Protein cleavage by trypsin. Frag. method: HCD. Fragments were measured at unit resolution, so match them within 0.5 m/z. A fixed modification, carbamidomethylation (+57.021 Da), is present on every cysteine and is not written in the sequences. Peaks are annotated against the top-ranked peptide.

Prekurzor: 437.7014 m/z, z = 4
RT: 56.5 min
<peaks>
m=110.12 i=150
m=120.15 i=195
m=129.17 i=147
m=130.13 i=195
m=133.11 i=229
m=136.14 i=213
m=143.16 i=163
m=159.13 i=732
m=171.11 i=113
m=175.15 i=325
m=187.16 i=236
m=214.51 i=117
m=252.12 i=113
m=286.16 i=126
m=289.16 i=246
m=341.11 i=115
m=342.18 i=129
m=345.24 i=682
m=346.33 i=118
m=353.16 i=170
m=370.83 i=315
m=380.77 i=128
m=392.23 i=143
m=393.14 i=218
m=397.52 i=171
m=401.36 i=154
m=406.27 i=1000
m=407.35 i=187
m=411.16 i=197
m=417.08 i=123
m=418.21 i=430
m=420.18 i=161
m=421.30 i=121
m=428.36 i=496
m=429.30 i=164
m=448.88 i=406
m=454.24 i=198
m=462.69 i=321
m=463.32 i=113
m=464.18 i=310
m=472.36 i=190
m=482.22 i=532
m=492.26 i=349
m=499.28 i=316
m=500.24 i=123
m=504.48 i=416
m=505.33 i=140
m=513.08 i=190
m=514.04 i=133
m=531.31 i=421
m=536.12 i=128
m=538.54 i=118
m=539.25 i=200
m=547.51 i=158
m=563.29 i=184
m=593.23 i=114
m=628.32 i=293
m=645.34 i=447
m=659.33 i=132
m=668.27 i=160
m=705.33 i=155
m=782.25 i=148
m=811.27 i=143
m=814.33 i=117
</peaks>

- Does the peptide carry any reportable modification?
  Yes - oxidation on M3 and oxidation on M12.

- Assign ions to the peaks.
  110.12 -> Imm-H, 120.15 -> Imm-F, 175.15 -> y1, 252.12 -> b2, 342.18 -> b5^2, 345.24 -> y3, 370.83 -> b6^2, 406.27 -> b7^2, 462.69 -> b8^2, 492.26 -> y4, 504.48 -> b9-H2O^2 or y9^2, 536.12 -> b4, 563.29 -> y5, 593.23 -> b10^2, 705.33 -> y6-H2O, 811.27 -> b7

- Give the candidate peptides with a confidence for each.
  1. NHM(ox)HFGAITCAM(ox)GIR, 99%